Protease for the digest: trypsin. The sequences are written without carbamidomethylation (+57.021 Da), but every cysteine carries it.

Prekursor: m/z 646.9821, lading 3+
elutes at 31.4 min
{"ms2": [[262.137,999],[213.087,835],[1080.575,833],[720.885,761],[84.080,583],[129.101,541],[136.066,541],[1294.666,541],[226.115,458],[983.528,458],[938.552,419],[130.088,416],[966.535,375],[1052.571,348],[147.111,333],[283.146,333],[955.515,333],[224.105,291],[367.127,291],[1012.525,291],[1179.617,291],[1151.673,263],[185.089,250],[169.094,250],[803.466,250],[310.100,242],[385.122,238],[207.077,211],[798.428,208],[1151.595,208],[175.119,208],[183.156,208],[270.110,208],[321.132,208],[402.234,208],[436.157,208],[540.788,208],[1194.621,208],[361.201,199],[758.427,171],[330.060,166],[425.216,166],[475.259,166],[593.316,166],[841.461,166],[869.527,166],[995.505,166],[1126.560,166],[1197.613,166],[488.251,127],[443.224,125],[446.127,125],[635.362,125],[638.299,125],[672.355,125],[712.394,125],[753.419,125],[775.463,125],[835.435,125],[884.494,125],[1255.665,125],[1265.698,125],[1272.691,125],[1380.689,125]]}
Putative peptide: DGPDNPANGPRPLYNVDK [99%]
Precursor error: +0.7 ppm
Intensity explained: 32%
Bond coverage: 10 of 17
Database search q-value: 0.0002
Assigned peaks: 262.137 is y2+ | 720.885 is y13++ | 84.080 is imm K-NH3 | 129.101 is y1-H2O+ | 130.088 is y1-NH3+ | 147.111 is y1+ | 367.127 is b4-H2O+ | 385.122 is b4+ | 270.110 is b3+ | 361.201 is y3+ | 475.259 is y4+ | 593.316 is internal PANGPR | 488.251 is internal PLYN | 638.299 is y5+ | 672.355 is y12++ | 712.394 is y13-NH3++ | 835.435 is y15++ | 1255.665 is y11-NH3+ | 1272.691 is y11+